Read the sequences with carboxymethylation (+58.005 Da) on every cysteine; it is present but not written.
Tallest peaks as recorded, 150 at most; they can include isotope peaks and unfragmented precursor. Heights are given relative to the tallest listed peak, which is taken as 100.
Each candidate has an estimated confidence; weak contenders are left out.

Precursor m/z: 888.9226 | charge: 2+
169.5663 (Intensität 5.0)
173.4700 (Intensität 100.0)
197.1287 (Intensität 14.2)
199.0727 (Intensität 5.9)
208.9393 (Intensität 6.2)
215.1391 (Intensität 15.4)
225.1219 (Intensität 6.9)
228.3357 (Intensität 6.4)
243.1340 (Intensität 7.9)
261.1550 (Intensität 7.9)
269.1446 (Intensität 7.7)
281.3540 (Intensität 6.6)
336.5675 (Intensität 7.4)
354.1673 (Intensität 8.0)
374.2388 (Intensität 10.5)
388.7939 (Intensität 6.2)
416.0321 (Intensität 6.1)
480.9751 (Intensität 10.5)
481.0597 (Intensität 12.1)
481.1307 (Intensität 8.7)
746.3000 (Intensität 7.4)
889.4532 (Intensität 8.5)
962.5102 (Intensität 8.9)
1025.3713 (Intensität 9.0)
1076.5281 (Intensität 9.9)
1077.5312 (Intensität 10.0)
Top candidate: EIESEIDSEEELINK
Confidence: probable
Chemical formula: C74H121N17O33
Error: -0.4 ppm
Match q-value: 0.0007
Protein: DNA replication licensing factor MCM6 (MCM6, Q14566)
Position in protein: 755-769
Protein's organism: Homo sapiens
Measured neutral mass: 1775.831 Da
Peak assignments: 215.1391 is a(2) | 374.2388 is y(3) | 1077.5312 is y(9) isotope | 1076.5281 is y(9) | 354.1673 is b(3)-H2O | 261.1550 is y(2) | 243.1340 is b(2) | 225.1219 is b(2)-H2O

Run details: The sample derives from Homo sapiens. Experimental condition: material: immortalized podocytes, streptavidin pulldown. The digesting enzyme was trypsin. The instrument in this experiment was Orbitrap Fusion.